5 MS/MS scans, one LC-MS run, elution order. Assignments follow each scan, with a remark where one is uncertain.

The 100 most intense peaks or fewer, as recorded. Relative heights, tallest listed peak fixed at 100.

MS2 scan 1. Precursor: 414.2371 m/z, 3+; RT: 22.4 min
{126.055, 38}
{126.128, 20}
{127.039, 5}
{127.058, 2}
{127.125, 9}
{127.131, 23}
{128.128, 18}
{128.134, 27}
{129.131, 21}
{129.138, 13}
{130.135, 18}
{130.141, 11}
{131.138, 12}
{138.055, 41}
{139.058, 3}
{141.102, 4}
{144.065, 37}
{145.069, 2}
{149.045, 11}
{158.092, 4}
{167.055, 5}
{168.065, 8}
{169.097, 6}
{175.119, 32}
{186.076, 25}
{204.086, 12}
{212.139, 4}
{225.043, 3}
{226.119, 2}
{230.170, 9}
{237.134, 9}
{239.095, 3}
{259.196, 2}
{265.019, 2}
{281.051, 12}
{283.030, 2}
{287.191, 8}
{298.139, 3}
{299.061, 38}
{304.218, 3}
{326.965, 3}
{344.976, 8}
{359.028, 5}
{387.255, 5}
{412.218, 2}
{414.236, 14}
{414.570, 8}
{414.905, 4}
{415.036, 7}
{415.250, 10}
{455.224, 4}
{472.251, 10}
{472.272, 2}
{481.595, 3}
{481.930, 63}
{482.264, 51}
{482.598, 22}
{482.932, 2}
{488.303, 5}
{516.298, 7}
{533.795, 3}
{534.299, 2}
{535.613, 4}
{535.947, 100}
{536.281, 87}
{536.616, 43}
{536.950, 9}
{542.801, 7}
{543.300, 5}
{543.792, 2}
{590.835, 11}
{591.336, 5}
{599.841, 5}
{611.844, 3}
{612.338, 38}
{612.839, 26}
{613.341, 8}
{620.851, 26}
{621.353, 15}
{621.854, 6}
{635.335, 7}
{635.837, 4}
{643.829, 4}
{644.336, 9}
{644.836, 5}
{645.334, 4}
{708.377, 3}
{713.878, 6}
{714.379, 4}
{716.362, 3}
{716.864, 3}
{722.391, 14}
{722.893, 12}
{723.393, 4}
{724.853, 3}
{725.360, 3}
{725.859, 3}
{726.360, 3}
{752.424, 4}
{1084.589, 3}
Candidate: [TMT6plex]-GQTPRPAER
Confidence: 60%
Peak identities:
| m/z | ion |
|---|---|
| 175.12 | y1 |
| 128.13 | reporter ion |
| 620.85 | precursor^2 |
| 127.13 | reporter ion |
| 129.13 | reporter ion |
| 126.13 | reporter ion |
| 130.14 | reporter ion |
| 128.13 | reporter ion |
| 621.35 | precursor^2 13C |
| 414.24 | precursor^3 |
| 129.14 | reporter ion |
| 131.14 | reporter ion |
| 130.14 | reporter ion |
| 472.25 | y4 |
| 230.17 | tag ion |
| 127.13 | reporter ion |
| 287.19 | b1 |
| 414.57 | precursor^3 13C |
| 516.30 | b3 |
| 621.85 | precursor^2 13C2 |
| 387.26 | a2 |
| 488.30 | a3 |
| 158.09 | y1-NH3 |
| 414.91 | precursor^3 13C2 |
| 752.42 | b5-NH3 |
| 455.22 | y4-NH3 |
| 533.80 | b8^2 |
| 708.38 | y6-NH3 |
| 259.20 | a1 |
| 534.30 | b8^2 13C |

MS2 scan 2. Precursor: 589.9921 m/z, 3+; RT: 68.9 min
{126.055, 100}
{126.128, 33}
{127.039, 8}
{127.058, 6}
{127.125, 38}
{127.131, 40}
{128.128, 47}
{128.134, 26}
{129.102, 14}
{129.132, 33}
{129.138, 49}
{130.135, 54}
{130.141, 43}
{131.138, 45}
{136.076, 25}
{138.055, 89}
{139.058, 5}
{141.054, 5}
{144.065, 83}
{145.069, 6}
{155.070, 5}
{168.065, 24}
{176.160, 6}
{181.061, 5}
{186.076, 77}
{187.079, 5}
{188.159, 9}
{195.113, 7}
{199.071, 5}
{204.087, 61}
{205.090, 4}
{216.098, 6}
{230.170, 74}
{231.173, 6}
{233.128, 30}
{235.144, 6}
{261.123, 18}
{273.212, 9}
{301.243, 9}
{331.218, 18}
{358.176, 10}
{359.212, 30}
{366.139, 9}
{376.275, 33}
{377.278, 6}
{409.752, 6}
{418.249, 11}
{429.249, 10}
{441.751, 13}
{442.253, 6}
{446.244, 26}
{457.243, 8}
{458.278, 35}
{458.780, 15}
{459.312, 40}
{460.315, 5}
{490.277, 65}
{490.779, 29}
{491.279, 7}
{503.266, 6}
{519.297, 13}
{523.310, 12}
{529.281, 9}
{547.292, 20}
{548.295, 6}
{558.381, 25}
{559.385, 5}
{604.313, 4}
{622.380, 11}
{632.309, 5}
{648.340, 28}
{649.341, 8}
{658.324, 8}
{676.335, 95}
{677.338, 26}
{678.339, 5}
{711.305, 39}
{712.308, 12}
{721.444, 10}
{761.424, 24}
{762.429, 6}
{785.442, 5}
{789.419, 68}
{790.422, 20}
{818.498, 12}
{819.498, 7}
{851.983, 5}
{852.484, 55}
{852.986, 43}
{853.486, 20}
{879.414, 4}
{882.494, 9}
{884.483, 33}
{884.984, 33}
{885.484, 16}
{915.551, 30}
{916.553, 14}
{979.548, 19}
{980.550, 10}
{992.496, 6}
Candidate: [TMT6plex]-ESTEIPPYVM[Oxidation]K[TMT6plex]
Confidence: 99%
Peak identities:
| m/z | ion |
|---|---|
| 676.34 | b4 |
| 230.17 | tag ion |
| 789.42 | b5 |
| 490.28 | y6^2 |
| 130.14 | reporter ion |
| 129.14 | reporter ion |
| 128.13 | reporter ion |
| 131.14 | reporter ion |
| 130.14 | reporter ion |
| 127.13 | reporter ion |
| 459.31 | y2-CH4SO |
| 127.13 | reporter ion |
| 458.28 | y6-CH4SO^2 |
| 884.48 | precursor^2 |
| 129.13 | reporter ion |
| 126.13 | reporter ion |
| 376.28 | y1 |
| 884.98 | precursor^2 13C |
| 915.55 | y6-CH4SO |
| 359.21 | b1 |
| 490.78 | y6^2 13C |
| 648.34 | a4 |
| 128.13 | reporter ion |
| 446.24 | b2 |
| 677.34 | b4 13C |
| 558.38 | y3-CH4SO |
| 136.08 | imm Y |
| 761.42 | a5 |
| 790.42 | b5 13C |
| 547.29 | b3 |
| 979.55 | y6 |
| 331.22 | a1 |
| 885.48 | precursor^2 13C2 |
| 458.78 | y6-CH4SO^2 13C |
| 916.55 | y6-CH4SO 13C |
| 519.30 | a3 |
| 441.75 | y5^2 |
| 818.50 | y5-CH4SO |
| 523.31 | y2 |
| 418.25 | a2 |
| 622.38 | y3 |
| 358.18 | internal-PPY |
| 721.44 | y4-CH4SO |
| 980.55 | y6 13C |
| 882.49 | y5 |
| 529.28 | b3-H2O |
| 457.24 | internal-PPYV |
| 658.32 | b4-H2O |
| 649.34 | a4 13C |
| 819.50 | y5-CH4SO 13C |
| 491.28 | y6^2 13C2 |
| 548.30 | b3 13C |
| 762.43 | a5 13C |
| 231.17 | tag ion 13C |
| 442.25 | y5^2 13C |
| 409.75 | y5-CH4SO^2 |
| 377.28 | y1 13C |
| 559.39 | y3-CH4SO 13C |
| 785.44 | y4 |
| 460.32 | y2-CH4SO 13C |
| 678.34 | b4 13C2 |

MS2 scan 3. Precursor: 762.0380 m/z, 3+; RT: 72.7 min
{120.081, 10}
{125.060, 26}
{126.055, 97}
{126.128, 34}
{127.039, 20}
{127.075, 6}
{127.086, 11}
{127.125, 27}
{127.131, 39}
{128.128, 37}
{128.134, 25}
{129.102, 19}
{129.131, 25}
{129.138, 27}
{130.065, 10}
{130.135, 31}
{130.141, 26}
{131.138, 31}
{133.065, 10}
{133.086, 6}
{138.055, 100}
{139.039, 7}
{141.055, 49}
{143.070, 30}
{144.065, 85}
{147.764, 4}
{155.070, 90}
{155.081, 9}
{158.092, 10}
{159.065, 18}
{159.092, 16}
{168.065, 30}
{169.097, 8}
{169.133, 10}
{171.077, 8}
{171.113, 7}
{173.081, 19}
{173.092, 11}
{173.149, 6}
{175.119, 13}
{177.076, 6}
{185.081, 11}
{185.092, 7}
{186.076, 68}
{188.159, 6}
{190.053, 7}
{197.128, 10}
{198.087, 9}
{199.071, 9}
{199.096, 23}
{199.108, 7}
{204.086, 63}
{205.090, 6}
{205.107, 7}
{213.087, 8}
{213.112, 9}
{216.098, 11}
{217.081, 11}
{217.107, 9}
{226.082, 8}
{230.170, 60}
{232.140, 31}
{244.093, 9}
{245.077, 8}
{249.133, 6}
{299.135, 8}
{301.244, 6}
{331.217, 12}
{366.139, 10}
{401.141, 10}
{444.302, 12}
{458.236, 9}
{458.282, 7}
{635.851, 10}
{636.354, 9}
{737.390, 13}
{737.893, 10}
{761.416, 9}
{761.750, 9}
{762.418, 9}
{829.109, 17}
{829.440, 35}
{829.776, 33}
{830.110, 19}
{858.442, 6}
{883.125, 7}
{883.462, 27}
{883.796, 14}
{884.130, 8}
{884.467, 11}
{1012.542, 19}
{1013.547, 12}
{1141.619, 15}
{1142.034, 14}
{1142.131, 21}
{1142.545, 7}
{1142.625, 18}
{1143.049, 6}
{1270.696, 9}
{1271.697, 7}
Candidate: no confident match

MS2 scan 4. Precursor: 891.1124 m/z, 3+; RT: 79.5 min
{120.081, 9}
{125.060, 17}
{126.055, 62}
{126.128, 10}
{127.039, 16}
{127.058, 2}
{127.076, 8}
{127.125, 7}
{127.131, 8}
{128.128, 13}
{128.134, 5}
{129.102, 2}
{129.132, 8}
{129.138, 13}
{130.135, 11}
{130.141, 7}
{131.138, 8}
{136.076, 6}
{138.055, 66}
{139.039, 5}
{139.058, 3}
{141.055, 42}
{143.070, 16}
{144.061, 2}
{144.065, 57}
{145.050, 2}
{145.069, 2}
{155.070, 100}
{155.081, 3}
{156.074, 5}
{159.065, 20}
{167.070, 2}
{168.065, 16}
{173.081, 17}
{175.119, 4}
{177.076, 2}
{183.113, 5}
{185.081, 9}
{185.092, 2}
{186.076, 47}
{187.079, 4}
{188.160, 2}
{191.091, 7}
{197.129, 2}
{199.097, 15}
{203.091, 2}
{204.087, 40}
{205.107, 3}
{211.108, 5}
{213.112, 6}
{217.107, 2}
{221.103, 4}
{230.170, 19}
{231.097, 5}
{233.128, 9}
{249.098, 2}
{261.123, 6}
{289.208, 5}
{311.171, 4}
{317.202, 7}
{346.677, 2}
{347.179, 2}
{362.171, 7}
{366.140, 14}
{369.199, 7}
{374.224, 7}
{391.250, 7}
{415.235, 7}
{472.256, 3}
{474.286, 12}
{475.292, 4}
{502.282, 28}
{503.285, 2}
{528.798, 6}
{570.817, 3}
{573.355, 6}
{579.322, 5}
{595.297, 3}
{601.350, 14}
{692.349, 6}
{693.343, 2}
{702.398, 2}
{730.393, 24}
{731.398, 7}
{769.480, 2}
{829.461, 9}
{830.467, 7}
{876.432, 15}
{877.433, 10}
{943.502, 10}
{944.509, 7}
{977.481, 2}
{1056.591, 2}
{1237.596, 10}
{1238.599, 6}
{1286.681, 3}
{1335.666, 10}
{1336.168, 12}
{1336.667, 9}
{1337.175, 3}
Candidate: [TMT6plex]-SGQVEVNITEFPYTPSPPEHGR isolated at M+1
Confidence: 90%
Peak identities:
| m/z | ion |
|---|---|
| 502.28 | b3 |
| 730.39 | b5 |
| 230.17 | tag ion |
| 876.43 | y8 |
| 601.35 | b4 |
| 128.13 | reporter ion |
| 129.14 | reporter ion |
| 474.29 | a3 |
| 1336.17 | precursor^2 13C |
| 130.14 | reporter ion |
| 943.50 | b7 |
| 126.13 | reporter ion |
| 1237.60 | y11 |
| 877.43 | y8 13C |
| 1335.67 | precursor^2 |
| 120.08 | imm F |
| 1336.67 | precursor^2 13C2 |
| 829.46 | b6 |
| 127.13 | reporter ion |
| 129.13 | reporter ion |
| 131.14 | reporter ion |
| 127.13 | reporter ion |
| 369.20 | y3 |
| 731.40 | b5 13C |
| 944.51 | b7 13C |
| 130.14 | reporter ion |
| 317.20 | b1 |
| 374.22 | b2 |
| 830.47 | b6 13C |
| 362.17 | internal-PYT |
| 1238.60 | y11 13C |
| 692.35 | y6 |
| 136.08 | imm Y |
| 573.36 | a4 |
| 128.13 | reporter ion |
| 289.21 | a1 |
| 175.12 | y1 |
| 475.29 | a3 13C |
| 595.30 | y5 |
| 1286.68 | b10 |
| 1337.18 | precursor^2 13C3 |
| 977.48 | y9 |
| 702.40 | a5 |
| 503.29 | b3 13C |
| 1056.59 | b8 |
| 346.68 | y6^2 |
| 347.18 | y6^2 13C |

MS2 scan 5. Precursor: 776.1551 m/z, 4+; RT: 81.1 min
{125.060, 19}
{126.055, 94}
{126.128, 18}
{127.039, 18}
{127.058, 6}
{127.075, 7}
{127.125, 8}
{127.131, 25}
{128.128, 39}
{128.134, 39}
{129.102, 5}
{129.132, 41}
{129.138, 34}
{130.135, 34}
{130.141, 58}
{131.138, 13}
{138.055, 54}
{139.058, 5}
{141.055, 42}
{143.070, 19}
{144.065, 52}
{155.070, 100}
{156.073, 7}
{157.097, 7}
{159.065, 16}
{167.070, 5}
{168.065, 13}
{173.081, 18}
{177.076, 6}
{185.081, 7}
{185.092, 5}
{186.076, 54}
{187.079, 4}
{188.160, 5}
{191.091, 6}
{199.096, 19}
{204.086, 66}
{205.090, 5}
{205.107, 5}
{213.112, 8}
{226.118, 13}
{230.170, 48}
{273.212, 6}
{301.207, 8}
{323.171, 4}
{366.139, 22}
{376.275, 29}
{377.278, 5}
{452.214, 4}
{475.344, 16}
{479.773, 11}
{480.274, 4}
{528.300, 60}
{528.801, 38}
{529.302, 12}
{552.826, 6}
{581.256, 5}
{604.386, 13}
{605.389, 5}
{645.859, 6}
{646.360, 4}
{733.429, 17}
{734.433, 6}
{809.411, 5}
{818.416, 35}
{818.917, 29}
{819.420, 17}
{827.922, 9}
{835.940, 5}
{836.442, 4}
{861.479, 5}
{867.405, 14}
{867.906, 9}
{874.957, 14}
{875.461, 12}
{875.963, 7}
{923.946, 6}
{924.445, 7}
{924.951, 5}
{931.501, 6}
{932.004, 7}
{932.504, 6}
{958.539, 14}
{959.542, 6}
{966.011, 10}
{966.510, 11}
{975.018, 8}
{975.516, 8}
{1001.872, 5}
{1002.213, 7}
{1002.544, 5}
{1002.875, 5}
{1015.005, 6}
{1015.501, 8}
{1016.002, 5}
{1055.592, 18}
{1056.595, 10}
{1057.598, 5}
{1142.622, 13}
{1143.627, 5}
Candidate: [TMT6plex]-AFK[TMT6plex]TES[Phospho]GEETDLISPPQEEVK[TMT6plex]
Confidence: 85%
Competing matches: [TMT6plex]-AFK[TMT6plex]T[Phospho]ESGEETDLISPPQEEVK[TMT6plex] 15%
The site of the modification is ambiguous.
Peak identities (best match):
| m/z | ion |
|---|---|
| 528.30 | y7^2 |
| 130.14 | reporter ion |
| 230.17 | tag ion |
| 129.13 | reporter ion |
| 128.13 | reporter ion |
| 128.13 | reporter ion |
| 528.80 | y7^2 13C |
| 818.42 | b11-H3PO4^2 |
| 129.14 | reporter ion |
| 130.14 | reporter ion |
| 376.28 | y1 |
| 818.92 | b11-H3PO4^2 13C |
| 127.13 | reporter ion |
| 126.13 | reporter ion |
| 1055.59 | y7 |
| 733.43 | y4 |
| 819.42 | b11-H3PO4^2 13C2 |
| 475.34 | y2 |
| 867.41 | b11^2 |
| 958.54 | y6 |
| 874.96 | b12-H3PO4^2 |
| 604.39 | y3 |
| 1142.62 | y8 |
| 131.14 | reporter ion |
| 875.46 | b12-H3PO4^2 13C |
| 529.30 | y7^2 13C2 |
| 479.77 | y6^2 |
| 1056.60 | y7 13C |
| 867.91 | b11^2 13C |
| 127.13 | reporter ion |
| 301.21 | b1 |
| 975.02 | b14-H3PO4^2 |
| 1015.50 | b14-H2O^2 13C |
| 975.52 | b14-H3PO4^2 13C |
| 875.96 | b12-H3PO4^2 13C2 |
| 924.45 | b12^2 13C |
| 932.00 | b13-H3PO4^2 13C |
| 931.50 | b13-H3PO4^2 |
| 645.86 | b8-H3PO4^2 |
| 734.43 | y4 13C |
| 923.95 | b12^2 |
| 1015.01 | b14-H2O^2 |
| 552.83 | b6-H3PO4^2 |
| 932.50 | b13-H3PO4^2 13C2 |
| 273.21 | a1 |
| 959.54 | y6 13C |
| 1143.63 | y8 13C |
| 605.39 | y3 13C |
| 581.26 | internal-PPQEE |
| 377.28 | y1 13C |
| 924.95 | b12^2 13C2 |
| 1016.00 | b14-H2O^2 13C2 |
| 861.48 | y5 |
| 1057.60 | y7 13C2 |
| 480.27 | y6^2 13C |
| 323.17 | internal-PPQ |
| 452.21 | internal-PPQE |
| 646.36 | b8-H3PO4^2 13C |

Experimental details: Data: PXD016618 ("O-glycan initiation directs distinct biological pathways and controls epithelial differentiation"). The sample comes from Homo sapiens. The study asks which biological pathways depend on each of the three main O-glycan initiating enzymes (GalNAc-T1, T2, T3) in keratinocytes. Isogenic HaCaT knockout lines were compared with wild type using transcriptomics, phosphoproteomics and differential O-glycoproteomics. These runs are high pH fractions of one TMT10plex-labelled mix of wild type and knockout clones, enriched for O-glycopeptides by Jacalin lectin. Sample details: run type: fraction series; strain: HaCaT; material: keratinocyte cell line; extract: Jacalin lectin enriched desialylated O-glycopeptides; method: TMT10plex, Orbitrap Fusion, HCD/ETD; mixed conditions: wild type, GALNT1 knockout, GALNT2 knockout, GALNT3 knockout (three clones each); fraction: high pH fraction 3. Protease: trypsin.